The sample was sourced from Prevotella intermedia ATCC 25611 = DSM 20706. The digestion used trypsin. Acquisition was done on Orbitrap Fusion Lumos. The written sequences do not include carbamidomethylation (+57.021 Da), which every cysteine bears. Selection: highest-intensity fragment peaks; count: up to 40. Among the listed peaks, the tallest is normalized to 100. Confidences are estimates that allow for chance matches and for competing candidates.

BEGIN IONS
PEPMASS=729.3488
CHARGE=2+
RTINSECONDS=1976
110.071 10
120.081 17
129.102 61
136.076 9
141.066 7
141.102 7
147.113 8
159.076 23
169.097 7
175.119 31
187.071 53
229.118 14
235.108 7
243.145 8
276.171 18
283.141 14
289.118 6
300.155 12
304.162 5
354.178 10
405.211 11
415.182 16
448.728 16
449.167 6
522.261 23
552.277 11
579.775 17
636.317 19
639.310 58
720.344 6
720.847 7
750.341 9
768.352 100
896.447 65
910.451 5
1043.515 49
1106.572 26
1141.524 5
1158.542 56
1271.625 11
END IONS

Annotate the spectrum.
y1 +R (175.12), y2 +E (304.16), y3 +T (405.21), y4 +F (552.28), y5 +S (639.31), y6 +E (768.35), y7 +K (896.45), y7 2+ (448.73), y8 +F (1043.52), y8 2+ (522.26), y9 +D (1158.54), y9 2+ (579.78), y10 +I (1271.63), y10 2+ (636.32), b2 +GE (187.07), b3 +I (300.16), b4 +D (415.18), y6-H2O (750.34), y9-NH3 (1141.52), a2 (159.08), p-H2O 2+ (720.34), internal ID (229.12), internal SF (235.11), internal FK (276.17), immonium F (120.08), p-H2O 2+ M+1 (720.85)

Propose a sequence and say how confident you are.
GEIDFKESFTER (almost certain)

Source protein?
Phosphoserine phosphatase (PI172_0925, A0AAD1BI94), residues 236 to 247 (shared; other genes: 1).